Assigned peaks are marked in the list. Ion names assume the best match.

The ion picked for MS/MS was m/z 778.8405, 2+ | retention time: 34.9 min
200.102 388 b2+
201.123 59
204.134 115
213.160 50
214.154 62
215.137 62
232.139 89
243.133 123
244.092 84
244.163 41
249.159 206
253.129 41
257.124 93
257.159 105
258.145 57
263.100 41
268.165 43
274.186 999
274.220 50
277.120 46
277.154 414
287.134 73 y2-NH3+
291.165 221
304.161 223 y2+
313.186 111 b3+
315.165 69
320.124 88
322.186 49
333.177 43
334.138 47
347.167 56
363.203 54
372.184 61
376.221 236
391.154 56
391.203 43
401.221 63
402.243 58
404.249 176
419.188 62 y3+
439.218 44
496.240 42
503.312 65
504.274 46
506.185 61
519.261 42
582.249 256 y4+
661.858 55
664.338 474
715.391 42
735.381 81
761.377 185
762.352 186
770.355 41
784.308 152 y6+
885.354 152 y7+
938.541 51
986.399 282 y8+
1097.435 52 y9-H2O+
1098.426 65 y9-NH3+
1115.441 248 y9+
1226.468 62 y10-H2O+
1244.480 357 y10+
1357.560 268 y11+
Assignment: AQIEETTSDYDRE (confident, 99%)
Modifications: none; Molecular formula: C63H97N17O29; Theoretical neutral mass: 1555.6638 Da; Precursor error: +1.7 ppm; Matched intensity: 33%; Cleavages seen: 9 of 12; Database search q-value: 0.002; Cleavage: one end was not made by the enzyme

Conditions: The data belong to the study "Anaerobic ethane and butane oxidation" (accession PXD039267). Experimental condition: organism: enrichment culture dominated by Candidatus Alkanivorans nitratireducens; material: enrichment culture cells; treatment: butane and nitrate; time: Phase 2 (nitrite reduction after nitrate depletion); setting: anaerobic bioreactor. Protease: trypsin. The measurements used Q Exactive as the mass spectrometer and HCD for fragmentation.